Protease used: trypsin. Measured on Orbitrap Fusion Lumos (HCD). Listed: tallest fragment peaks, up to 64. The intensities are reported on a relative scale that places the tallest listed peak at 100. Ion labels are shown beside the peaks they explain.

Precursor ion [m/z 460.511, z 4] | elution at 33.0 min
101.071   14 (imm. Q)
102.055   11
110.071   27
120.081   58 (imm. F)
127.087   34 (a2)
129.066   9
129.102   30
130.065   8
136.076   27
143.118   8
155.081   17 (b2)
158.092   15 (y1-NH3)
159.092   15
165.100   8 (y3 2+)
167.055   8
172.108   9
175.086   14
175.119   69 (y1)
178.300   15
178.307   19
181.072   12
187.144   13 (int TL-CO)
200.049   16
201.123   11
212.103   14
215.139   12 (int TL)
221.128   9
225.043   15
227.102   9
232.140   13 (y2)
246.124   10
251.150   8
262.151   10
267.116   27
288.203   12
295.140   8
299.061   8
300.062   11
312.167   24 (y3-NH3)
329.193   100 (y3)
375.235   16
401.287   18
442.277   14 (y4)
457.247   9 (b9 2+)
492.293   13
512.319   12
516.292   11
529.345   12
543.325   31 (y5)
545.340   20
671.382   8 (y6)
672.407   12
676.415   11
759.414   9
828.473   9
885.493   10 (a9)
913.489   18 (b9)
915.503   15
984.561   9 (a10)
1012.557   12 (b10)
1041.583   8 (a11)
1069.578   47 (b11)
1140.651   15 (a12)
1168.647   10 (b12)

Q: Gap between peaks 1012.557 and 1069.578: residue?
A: The gap amounts to 57.021; the matching residue is glycine (G) at residue mass 57.021.

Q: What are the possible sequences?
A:
#1 GPSFTRPAVVGVQTLPGR: 0.99

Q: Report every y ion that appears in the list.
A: y1, y2, y3, y4, y5 and y6.

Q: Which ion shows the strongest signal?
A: Ion y3 is the peak at m/z 329.193: the last 3 residues (PGR), charge 1+.